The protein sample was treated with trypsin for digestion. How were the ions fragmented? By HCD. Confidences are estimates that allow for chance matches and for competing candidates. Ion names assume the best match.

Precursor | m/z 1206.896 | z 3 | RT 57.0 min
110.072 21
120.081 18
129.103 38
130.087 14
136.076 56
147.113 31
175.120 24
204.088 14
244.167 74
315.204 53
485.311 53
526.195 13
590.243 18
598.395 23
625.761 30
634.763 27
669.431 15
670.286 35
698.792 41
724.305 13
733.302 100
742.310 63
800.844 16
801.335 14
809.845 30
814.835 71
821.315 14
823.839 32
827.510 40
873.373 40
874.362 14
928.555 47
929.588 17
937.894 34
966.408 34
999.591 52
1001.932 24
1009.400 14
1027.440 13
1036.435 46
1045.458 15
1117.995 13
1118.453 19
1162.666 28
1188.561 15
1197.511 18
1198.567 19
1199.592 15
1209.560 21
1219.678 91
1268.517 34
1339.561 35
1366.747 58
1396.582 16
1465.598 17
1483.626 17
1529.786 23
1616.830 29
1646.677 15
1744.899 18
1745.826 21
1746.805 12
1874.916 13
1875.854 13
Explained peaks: 147.113 y1, 244.167 y2, 315.204 y3, 485.311 y5, 598.395 y6, 669.431 y7, 827.510 y9, 928.555 y10, 999.591 y11, 1162.666 y12, 1219.678 y13, 1366.747 y14, 1529.786 y15, 1616.830 y16, 1744.899 y18, 526.195 b5, 821.315 b8, 1009.400 b10, 1268.517 b13, 634.763 b13++, 1339.561 b14, 670.286 b14++, 1396.582 b15, 698.792 b15++, 1483.626 b16, 742.310 b16++, 1646.677 b17, 823.839 b17++, 873.373 b18++, 937.894 b19++, 966.408 b20++, 1001.932 b21++, 1045.458 b22++, 129.103 y1-H2O, 130.087 y1-NH3, 590.243 b12-H2O++, 625.761 b13-H2O++, 1465.598 b16-H2O, 733.302 b16-H2O++, 814.835 b17-H2O++, 1036.435 b22-H2O++, 110.072 imm. H, 120.081 imm. F, 136.076 imm. Y
Candidate sequences:
  DTDGHGTHTSSTAAGSYVEGASYFGYATGTAIGIAPK	confident
Chemical formula: C157H232N42O57
Share of listed intensity explained: 82%
Backbone bonds with an ion: 25 of 36
Observed mass: 3617.666 Da